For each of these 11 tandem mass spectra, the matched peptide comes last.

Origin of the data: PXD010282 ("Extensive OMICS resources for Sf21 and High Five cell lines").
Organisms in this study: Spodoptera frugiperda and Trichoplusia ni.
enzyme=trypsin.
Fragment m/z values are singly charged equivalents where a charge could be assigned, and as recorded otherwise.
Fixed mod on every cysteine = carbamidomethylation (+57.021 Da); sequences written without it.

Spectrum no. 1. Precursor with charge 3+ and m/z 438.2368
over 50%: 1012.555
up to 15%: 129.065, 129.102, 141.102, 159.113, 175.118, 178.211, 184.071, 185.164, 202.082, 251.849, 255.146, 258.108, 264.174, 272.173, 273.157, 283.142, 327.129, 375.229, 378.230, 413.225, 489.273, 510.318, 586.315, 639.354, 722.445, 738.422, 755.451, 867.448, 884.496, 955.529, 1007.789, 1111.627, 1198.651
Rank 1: GGSVGAEVEVRPR, probability 99%
Peak annotations:
175.118  y1
272.173  y2
264.174  y4(2+)
755.451  y6
378.230  y6(2+)
884.496  y7
955.529  y8
1012.555  y9
1111.627  y10
1198.651  y11
202.082  b3
255.146  y2-17
510.318  y4-17
639.354  y5-17
738.422  y6-17
184.071  b3-18
283.142  b4-18
129.065  int. GA
258.108  int. GAE

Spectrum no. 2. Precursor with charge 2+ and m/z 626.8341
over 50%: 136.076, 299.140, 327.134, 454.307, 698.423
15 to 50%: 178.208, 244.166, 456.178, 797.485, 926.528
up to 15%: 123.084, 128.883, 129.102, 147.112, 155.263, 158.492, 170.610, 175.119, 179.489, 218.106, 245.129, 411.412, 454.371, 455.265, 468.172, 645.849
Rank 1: YYEVPFPLPK, probability 99%
Peak annotations:
147.112  y1
244.166  y2
454.307  y4
698.423  y6
797.485  y7
926.528  y8
327.134  b2
456.178  b3
129.102  y1-18
455.265  y8-17(2+)
299.140  a2
245.129  int. PF
136.076  imm Y

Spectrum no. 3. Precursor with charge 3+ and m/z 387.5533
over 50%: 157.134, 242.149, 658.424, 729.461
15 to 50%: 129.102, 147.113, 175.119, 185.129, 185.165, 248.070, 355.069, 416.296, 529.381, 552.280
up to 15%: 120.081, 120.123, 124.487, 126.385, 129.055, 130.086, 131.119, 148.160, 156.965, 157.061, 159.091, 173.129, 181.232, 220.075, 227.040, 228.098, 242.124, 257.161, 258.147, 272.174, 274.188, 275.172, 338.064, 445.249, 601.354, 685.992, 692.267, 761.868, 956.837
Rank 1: AISCAEILKR, probability 99%
Peak annotations:
175.119  y1
416.296  y3
529.381  y4
658.424  y5
729.461  y6
445.249  y7(2+)
185.129  b2
157.134  a2
220.075  int. SC-28
248.070  int. SC

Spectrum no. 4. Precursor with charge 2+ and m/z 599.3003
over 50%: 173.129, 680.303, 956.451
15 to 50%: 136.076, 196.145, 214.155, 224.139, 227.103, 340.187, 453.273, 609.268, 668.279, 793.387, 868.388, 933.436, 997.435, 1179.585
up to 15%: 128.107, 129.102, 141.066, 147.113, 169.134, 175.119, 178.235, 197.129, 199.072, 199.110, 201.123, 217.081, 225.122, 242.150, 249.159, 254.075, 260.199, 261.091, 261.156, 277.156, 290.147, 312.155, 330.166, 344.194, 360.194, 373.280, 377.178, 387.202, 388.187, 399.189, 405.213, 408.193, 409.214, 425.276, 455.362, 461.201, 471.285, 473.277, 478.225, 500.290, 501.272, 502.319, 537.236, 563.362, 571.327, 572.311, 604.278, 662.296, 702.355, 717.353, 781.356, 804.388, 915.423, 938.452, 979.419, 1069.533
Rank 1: QLYIAMTSDR, probability 99%
Peak annotations:
175.119  y1
290.147  y2
377.178  y3
478.225  y4
609.268  y5
680.303  y6
793.387  y7
956.451  y8
1069.533  y9
242.150  b2
405.213  b3
461.201  y4-17
662.296  y6-18
224.139  b2-18
225.122  b2-17
387.202  b3-18
388.187  b3-17
500.290  b4-18
501.272  b4-17
571.327  b5-18
572.311  b5-17
214.155  a2
249.159  int. LY-28
277.156  int. LY
136.076  imm Y

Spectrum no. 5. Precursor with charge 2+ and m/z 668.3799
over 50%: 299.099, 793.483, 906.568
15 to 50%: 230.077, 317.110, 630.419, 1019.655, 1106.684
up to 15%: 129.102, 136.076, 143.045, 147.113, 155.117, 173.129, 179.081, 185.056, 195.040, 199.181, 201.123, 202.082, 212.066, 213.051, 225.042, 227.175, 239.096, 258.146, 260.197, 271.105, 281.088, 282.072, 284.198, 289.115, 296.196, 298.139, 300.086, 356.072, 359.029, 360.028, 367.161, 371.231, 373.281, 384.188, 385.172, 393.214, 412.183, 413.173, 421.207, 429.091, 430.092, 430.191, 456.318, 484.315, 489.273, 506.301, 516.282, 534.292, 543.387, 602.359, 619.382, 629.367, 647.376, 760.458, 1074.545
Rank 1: DNSILYSGLLLK, probability 99%
Peak annotations:
147.113  y1
260.197  y2
373.281  y3
543.387  y5
630.419  y6
793.483  y7
906.568  y8
1019.655  y9
1106.684  y10
230.077  b2
317.110  b3
430.191  b4
129.102  y1-18
602.359  y11-17(2+)
212.066  b2-18
213.051  b2-17
299.099  b3-18
300.086  b3-17
412.183  b4-18
202.082  a2
289.115  a3
173.129  int. SI-28
199.181  int. IL-28
201.123  int. SI
227.175  int. IL
258.146  int. SGL
284.198  int. GLL
371.231  int. SGLL
421.207  int. LYSG
136.076  imm Y

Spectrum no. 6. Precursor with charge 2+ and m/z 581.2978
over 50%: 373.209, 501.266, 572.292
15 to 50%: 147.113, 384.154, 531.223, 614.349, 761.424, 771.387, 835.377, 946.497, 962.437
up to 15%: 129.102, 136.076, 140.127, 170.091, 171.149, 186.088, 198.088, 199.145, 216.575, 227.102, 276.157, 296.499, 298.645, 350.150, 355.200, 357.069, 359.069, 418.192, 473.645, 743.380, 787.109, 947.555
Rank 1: QSANFLGAPEK, probability 99%
Peak annotations:
147.113  y1
276.157  y2
373.209  y3
501.266  y5
614.349  y6
761.424  y7
946.497  y9
129.102  y1-18
355.200  y3-18
198.088  b2-18
384.154  b4-17
531.223  b5-17
771.387  b8-18
572.292  prec-18(2+)
186.088  int. AN
227.102  int. PE

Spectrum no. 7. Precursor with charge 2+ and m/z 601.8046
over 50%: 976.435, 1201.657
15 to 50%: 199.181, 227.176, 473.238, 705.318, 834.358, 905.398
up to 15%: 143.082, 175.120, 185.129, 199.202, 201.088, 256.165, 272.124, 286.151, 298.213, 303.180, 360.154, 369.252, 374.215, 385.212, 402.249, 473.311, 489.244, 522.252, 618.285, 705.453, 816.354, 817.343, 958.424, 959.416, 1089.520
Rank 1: LLAAESEDAQR, probability 99%
Peak annotations:
175.120  y1
303.180  y2
374.215  y3
489.244  y4
618.285  y5
705.318  y6
834.358  y7
905.398  y8
976.435  y9
1089.520  y10
227.176  b2
298.213  b3
369.252  b4
286.151  y2-17
816.354  y7-18
958.424  y9-18
959.416  y9-17
199.181  a2
143.082  int. AA
185.129  int. LA
201.088  int. AE
256.165  int. LAA
272.124  int. AAE

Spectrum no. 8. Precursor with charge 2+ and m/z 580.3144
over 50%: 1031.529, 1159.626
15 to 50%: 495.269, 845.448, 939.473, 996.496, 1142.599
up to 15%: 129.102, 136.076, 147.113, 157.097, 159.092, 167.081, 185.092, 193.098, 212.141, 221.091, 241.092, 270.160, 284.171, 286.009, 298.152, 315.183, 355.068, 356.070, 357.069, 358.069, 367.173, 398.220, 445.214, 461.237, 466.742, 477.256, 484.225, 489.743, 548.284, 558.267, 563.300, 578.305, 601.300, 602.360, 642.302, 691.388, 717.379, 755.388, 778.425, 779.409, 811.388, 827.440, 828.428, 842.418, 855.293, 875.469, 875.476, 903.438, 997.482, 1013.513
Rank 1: KWQDELGRK, probability 99%
Peak annotations:
147.113  y1
602.360  y5
717.379  y6
845.448  y7
1031.529  y8
315.183  b2
558.267  b4
1013.513  b8
129.102  y1-18
827.440  y7-18
828.428  y7-17
298.152  b2-17
996.496  b8-17
1159.626  prec
159.092  imm W

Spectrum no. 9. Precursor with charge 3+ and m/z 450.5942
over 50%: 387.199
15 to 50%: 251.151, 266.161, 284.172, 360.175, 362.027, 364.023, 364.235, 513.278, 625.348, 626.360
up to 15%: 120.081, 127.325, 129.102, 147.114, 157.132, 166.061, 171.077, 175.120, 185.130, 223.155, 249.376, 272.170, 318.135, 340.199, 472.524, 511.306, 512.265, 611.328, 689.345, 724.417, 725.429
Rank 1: IHLFNVLTQHK, probability 99%
Peak annotations:
147.114  y1
284.172  y2
513.278  y4
626.360  y5
725.429  y6
251.151  b2
364.235  b3
511.306  b4
625.348  b5
724.417  b6
129.102  y1-18
266.161  y2-18
223.155  a2
512.265  int. HLFN
120.081  imm F

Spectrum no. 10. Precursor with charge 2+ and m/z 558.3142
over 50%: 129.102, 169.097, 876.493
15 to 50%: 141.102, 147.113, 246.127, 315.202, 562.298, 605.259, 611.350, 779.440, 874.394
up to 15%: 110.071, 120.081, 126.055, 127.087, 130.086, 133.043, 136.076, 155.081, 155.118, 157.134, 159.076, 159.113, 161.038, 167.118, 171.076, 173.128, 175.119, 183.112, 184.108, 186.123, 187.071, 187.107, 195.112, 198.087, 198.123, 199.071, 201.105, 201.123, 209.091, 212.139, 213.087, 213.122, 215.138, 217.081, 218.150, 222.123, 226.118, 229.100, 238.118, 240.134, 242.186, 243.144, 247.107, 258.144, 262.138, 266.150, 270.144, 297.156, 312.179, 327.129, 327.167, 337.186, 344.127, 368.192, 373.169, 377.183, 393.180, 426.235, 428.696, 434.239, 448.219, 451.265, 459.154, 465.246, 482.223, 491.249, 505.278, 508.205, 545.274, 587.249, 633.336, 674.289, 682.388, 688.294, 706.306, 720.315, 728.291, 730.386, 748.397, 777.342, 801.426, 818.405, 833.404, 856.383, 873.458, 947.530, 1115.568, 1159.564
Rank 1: APAPPAPAQPAK, probability 99%
Peak annotations:
147.113  y1
218.150  y2
315.202  y3
611.350  y6
682.388  y7
779.440  y8
876.493  y9
947.530  y10
169.097  b2
240.134  b3
337.186  b4
434.239  b5
505.278  b6
801.426  b9
129.102  y1-18
130.086  y1-17
201.123  y2-17
426.235  y4-17
222.123  b3-18
141.102  a2
212.139  a3
167.118  int. PP-28
195.112  int. PP
198.123  int. QP-28
226.118  int. QP
266.150  int. PAP
297.156  int. PAQ
368.192  int. APAQ
465.246  int. PAPAQ
562.298  int. PPAPAQ

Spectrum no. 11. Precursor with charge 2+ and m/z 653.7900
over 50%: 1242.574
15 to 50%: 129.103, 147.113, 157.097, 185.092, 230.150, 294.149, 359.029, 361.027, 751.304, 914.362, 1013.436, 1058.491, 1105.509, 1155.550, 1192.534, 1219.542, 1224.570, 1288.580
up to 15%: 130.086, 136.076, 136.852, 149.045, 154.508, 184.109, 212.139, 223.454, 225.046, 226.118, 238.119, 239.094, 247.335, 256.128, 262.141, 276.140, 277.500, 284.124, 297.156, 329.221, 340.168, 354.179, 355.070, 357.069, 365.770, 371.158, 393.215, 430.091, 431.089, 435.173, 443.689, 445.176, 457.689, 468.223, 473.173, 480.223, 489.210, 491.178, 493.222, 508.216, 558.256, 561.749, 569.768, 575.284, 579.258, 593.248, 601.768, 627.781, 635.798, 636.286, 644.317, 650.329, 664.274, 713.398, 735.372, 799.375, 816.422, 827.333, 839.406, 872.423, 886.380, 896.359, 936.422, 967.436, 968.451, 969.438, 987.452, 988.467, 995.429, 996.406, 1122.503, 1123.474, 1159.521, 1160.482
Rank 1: SPADHNEYVM(+15.99)K, probability 99%
Peak annotations:
147.113  y1
294.149  y2
393.215  y3
799.375  y6
936.422  y7
1122.503  y9
561.749  y9(2+)
1219.542  y10
185.092  b2
256.128  b3
371.158  b4
508.216  b5
751.304  b7
914.362  b8
457.689  b8(2+)
1013.436  b9
1160.482  b10
129.103  y1-18
130.086  y1-17
230.150  y2-64
276.140  y2-18
329.221  y3-64
735.372  y6-64
872.423  y7-64
987.452  y8-64
1058.491  y9-64
1155.550  y10-64
601.768  y10-17(2+)
238.119  b3-18
896.359  b8-18
995.429  b9-18
996.406  b9-17
157.097  a2
480.223  a5
284.124  int. PAD
664.274  int. PADHNE
136.076  imm Y